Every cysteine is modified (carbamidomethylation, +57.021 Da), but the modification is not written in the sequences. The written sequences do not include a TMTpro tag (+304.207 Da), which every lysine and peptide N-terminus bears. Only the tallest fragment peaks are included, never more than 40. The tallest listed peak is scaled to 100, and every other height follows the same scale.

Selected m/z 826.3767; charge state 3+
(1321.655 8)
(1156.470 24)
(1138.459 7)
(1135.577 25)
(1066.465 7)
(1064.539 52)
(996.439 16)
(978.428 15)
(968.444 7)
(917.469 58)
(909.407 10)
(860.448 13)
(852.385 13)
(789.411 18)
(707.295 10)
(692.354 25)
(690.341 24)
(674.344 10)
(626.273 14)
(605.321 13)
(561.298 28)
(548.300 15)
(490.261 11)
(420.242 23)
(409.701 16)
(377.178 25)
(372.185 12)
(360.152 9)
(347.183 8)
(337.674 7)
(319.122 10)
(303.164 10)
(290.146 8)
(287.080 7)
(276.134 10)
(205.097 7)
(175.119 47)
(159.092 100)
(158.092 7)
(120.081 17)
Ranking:
1. DQGSCGSCWAFGAVEAISDR: 0.99
Modified residues: only the fixed ones; Error: +0.4 ppm; Share of listed intensity explained: 87%; Bond coverage: 19 of 19; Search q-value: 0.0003; Species: Homo sapiens; Order not shown by the fragments: none
Peak assignments: y(1) at 175.119, y(2) at 290.146, y(3) at 377.178, y(4) at 490.261, y(5) at 561.298, y(6) at 690.341, y(7) at 789.411, y(8) at 860.448, y(9) at 917.469, y(10) at 1064.539, y(11) at 1135.577, y(12) at 1321.655, b(1) at 420.242, b(2) at 548.300, b(3) at 605.321, b(4) at 692.354, b(5) at 852.385, b(6) at 909.407, b(7) at 996.439, b(8) at 1156.470, y(1)-NH3 at 158.092, y(3)-NH3 at 360.152, b(4)-H2O at 674.344, b(7)-H2O at 978.428, b(8)-H2O at 1138.459, a(7) at 968.444, internal FG at 205.097, internal AFG at 276.134, imm. F at 120.081, imm. W at 159.092

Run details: Biological source: Homo sapiens. Enzyme: trypsin. Instrument and fragmentation method: Orbitrap Astral, HCD.